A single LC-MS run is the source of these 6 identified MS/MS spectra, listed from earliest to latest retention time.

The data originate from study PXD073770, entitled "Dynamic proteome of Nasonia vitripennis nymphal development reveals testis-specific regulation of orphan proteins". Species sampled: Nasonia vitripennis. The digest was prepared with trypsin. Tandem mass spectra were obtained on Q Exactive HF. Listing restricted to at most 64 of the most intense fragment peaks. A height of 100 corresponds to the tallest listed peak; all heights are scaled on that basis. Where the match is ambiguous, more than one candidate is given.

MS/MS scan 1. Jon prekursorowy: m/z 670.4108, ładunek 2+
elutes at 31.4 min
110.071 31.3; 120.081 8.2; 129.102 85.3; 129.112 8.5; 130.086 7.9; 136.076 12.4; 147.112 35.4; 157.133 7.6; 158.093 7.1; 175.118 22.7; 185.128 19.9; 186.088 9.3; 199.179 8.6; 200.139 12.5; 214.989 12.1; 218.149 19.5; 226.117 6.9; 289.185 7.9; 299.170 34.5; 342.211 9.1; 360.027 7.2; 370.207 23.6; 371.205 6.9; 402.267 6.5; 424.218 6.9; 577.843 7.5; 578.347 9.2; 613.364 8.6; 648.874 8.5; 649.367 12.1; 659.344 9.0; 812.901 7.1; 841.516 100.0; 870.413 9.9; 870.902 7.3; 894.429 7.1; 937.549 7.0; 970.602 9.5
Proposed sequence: IANAKPSAAILAAK as its M+1 isotope - secure, 99%
Modifications: none; Backbone bonds with an ion: 9 of 13
Peak identities: 841.516: y9, 129.102: y1-18, 147.112: y1, 299.170: b3, 370.207: b4, 185.128: b2, 218.149: y2, 200.139: y2-18, 186.088: int AN, 578.347: y12^2 M+1, 342.211: a4, 613.364: y13^2, 130.086: y1-17, 289.185: y3, 157.133: a2, 577.843: y12^2, 158.093: int AN-28, 937.549: b10, 402.267: y4

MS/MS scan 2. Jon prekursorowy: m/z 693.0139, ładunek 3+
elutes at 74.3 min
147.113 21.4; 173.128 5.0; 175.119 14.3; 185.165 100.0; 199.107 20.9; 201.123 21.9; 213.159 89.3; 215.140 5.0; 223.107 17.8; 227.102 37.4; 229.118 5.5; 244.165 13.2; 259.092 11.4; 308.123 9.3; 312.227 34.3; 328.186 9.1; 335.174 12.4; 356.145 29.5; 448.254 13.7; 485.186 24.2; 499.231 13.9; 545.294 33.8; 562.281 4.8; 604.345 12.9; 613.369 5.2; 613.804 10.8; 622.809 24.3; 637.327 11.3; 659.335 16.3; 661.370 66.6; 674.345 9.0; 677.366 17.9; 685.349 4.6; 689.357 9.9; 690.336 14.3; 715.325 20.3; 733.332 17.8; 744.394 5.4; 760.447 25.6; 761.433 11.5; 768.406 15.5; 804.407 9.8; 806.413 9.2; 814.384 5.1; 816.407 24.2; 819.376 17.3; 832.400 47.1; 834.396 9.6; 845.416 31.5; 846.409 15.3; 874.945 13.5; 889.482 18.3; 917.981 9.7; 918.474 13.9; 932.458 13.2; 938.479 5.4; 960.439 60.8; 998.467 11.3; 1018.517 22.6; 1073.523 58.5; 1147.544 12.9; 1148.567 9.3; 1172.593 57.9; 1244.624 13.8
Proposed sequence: TM[+15.9949]HISFVPEEEVGGVLGMK as its M+1 isotope - secure, 98%
Modifications: oxidation on M2; Backbone bonds with an ion: 12 of 18; Protein: N-acyl-aliphatic-L-amino acid amidohydrolase (A0A7M7R4K2)
Peak identities: 661.370: y7, 832.400: b7, 356.145: int PEE, 760.447: y8, 622.809: y12^2, 485.186: int PEEE, 1018.517: y10, 147.113: y1, 715.325: b6-18, 889.482: y9, 733.332: b6, 768.406: b7-64, 499.231: b4, 1244.624: y12, 448.254: y4, 604.345: y6, 1147.544: y11, 335.174: y3, 613.804: y12-18^2, 804.407: a7, 814.384: b7-18

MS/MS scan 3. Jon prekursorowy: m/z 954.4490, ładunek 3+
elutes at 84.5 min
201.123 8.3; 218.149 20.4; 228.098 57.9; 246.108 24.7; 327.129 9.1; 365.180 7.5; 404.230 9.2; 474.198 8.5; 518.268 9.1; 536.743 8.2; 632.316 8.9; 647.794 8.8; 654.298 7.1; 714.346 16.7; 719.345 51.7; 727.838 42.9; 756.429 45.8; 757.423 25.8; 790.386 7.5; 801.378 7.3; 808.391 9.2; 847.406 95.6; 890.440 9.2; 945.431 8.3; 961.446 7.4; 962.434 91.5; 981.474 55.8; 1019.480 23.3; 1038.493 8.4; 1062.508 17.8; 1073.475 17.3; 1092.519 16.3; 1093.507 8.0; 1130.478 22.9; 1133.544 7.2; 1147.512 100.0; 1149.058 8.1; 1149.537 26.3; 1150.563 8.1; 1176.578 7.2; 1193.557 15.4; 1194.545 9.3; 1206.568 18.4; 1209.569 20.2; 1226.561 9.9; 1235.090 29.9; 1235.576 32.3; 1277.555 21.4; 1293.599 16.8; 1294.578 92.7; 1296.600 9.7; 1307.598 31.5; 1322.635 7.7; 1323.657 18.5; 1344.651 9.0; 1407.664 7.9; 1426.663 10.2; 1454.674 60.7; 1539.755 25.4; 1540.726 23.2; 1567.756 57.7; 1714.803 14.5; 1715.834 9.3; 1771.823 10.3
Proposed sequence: SSAFGDLFRPDNFIFGQN[+0.9840]GASNNWAK - secure, 99%
Modifications: deamidation on N18; Backbone bonds with an ion: 20 of 25; Protein: Tubulin beta chain (100113958, A0A7M7LMH5)
Peak identities: 1147.512: y11, 847.406: y8, 1294.578: y12, 962.434: y9, 1454.674: b13, 228.098: b3-18, 1567.756: b14, 981.474: b9, 719.345: y6, 727.838: b13^2, 1307.598: b12, 1235.090: y22^2, 1539.755: a14, 246.108: b3, 1130.478: y11-17, 1277.555: y12-17, 218.149: y2, 1206.568: y21^2, 1073.475: y10-17, 1092.519: y19^2, 1193.557: b11, 1714.803: b15, 1771.823: b16, 1226.561: y22-17^2, 404.230: y3, 518.268: y4, 327.129: int PDN, 632.316: y5, 647.794: y12^2, 474.198: int PDNF, 201.123: y2-17, 536.743: y10-18^2, 1149.058: y20^2, 1407.664: y13, 790.386: y7, 654.298: b12^2

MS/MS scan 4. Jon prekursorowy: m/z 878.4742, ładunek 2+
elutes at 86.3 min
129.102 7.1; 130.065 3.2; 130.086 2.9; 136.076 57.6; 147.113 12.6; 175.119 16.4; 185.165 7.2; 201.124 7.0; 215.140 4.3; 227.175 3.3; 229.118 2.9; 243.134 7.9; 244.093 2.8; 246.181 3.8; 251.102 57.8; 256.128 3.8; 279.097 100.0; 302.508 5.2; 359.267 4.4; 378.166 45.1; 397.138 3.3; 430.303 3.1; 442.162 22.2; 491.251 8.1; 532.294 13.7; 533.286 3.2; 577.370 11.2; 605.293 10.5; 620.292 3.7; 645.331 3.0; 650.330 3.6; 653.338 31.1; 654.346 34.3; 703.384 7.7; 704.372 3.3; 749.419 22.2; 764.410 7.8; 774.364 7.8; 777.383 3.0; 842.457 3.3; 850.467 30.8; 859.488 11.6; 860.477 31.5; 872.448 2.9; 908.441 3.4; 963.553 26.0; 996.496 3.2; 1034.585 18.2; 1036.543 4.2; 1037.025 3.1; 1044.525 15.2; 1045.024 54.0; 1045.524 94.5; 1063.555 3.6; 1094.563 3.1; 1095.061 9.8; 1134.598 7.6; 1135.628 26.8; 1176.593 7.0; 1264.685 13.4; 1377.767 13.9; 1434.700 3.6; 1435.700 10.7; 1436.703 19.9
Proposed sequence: DYVLETAITGDFALVK as its M+1 isotope - probable, 90%
Modifications: none; Backbone bonds with an ion: 13 of 15; Protein: Succinyl-CoA:3-ketoacid-coenzyme A transferase (A0A7M7LMG6)
Peak identities: 279.097: b2, 1045.524: b10-18, 251.102: a2, 136.076: imm. Y, 378.166: b3, 850.467: y8, 1135.628: y11, 963.553: y9, 749.419: y7, 1034.585: y10, 1377.767: y13, 1264.685: y12, 147.113: y1, 577.370: y5, 491.251: b4, 243.134: int LE, 774.364: b7-18, 129.102: y1-18, 359.267: y3, 215.140: int IT, 246.181: y2, 620.292: b5, 430.303: y4, 130.086: y1-17

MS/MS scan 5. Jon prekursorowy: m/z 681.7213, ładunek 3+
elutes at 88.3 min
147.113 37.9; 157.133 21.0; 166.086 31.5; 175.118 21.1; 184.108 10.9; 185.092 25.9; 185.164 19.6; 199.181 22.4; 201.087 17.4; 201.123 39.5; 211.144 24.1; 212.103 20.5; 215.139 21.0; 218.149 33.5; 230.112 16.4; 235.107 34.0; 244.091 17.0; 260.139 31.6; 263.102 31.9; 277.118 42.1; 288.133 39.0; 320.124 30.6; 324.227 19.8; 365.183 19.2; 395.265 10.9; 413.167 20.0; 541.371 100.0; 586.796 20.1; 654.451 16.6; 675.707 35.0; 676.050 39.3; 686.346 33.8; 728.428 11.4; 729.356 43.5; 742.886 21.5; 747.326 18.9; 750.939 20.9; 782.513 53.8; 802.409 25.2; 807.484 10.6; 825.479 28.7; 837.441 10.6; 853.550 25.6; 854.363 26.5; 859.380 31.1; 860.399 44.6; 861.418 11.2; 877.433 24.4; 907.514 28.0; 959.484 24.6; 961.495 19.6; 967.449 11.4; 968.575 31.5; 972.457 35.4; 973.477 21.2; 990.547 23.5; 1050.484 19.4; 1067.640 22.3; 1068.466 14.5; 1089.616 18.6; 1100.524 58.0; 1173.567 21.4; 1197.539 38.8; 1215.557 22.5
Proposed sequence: QTAELAQLVVDAGAIPLLAK + a sodium ion in place of a proton (+21.982 Da) (site open) - probable, 90%
Protein: Sperm-associated antigen 6 (100119191, A0A7M7G823)
Peak identities: 541.371: y5, 782.513: y8, 201.123: y2-17, 676.050: parent-17^3, 147.113: y1, 675.707: parent-18^3, 218.149: y2, 907.514: y18^2, 853.550: y9, 990.547: y10, 1173.567: b11-17, 750.939: y15^2, 212.103: b2-18, 413.167: b4-17, 324.227: int IPL, 1089.616: y11, 654.451: y6, 230.112: b2, 395.265: int AIPL, 837.441: b8-18, 807.484: y16^2

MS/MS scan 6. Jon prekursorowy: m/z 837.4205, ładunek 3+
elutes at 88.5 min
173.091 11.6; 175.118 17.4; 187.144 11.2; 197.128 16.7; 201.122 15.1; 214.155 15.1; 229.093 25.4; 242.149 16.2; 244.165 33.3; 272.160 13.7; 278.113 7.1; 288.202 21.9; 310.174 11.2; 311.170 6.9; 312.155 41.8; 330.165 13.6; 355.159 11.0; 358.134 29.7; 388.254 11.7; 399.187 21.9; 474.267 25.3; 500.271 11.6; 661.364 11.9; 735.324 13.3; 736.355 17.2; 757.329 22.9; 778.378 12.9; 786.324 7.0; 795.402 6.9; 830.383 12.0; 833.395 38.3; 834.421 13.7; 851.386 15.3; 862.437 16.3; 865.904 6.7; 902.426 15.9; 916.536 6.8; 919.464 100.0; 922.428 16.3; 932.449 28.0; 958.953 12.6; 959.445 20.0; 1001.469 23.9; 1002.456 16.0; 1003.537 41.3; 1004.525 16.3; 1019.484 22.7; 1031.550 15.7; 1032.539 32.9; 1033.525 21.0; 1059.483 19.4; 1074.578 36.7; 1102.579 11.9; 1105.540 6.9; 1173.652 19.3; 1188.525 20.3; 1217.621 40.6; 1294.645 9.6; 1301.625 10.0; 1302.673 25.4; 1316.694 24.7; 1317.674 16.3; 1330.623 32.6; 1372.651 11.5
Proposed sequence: YPFDPNVVSPVDFLGNSSWAGIK as its M+1 isotope - probable, 90%
Modifications: none; Backbone bonds with an ion: 10 of 22; Protein: Dynein beta chain, ciliary (A0A7M7H569)
Peak identities: 919.464: y9, 312.155: int PVD, 833.395: b7, 1032.539: y10, 1330.623: b12, 932.449: b8, 1001.469: b9-18, 1019.484: b9, 399.187: int SPVD, 862.437: y8, 242.149: int AGI, 1002.456: b9-17, 902.426: y9-17, 661.364: y6, 388.254: y4, 1294.645: y12, 311.170: int PNV